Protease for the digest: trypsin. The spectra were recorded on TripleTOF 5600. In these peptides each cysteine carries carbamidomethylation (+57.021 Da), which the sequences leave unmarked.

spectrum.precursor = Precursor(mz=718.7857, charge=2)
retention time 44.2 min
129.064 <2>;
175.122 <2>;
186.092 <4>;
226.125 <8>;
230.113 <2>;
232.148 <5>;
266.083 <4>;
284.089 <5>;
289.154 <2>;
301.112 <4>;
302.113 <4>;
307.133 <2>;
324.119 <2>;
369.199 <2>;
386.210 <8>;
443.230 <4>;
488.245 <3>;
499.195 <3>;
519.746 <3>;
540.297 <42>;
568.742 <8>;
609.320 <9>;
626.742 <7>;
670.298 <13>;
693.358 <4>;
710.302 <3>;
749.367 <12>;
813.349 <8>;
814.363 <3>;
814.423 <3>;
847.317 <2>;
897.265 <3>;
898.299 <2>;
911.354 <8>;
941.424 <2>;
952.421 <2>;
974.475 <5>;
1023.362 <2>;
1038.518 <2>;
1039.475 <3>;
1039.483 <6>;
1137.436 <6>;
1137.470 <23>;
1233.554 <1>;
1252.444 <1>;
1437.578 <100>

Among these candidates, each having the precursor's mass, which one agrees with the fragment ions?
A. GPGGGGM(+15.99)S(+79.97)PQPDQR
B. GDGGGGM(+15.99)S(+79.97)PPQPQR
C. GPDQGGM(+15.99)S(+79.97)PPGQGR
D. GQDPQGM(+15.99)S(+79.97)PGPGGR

Option D, GQDPQGM(+15.99)S(+79.97)PGPGGR.

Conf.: high, 99%
Ion assignments: y1 (175.122) | b3-NH3 (284.089) | b3 (301.112) | y4 (386.210) | y5 (443.230) | y11-H3PO4++ (519.746) | y6 (540.297) | y11++ (568.742) | y7-H3PO4 (609.320) | b8 (897.265) | y9 (911.354) | y10-H3PO4 (941.424)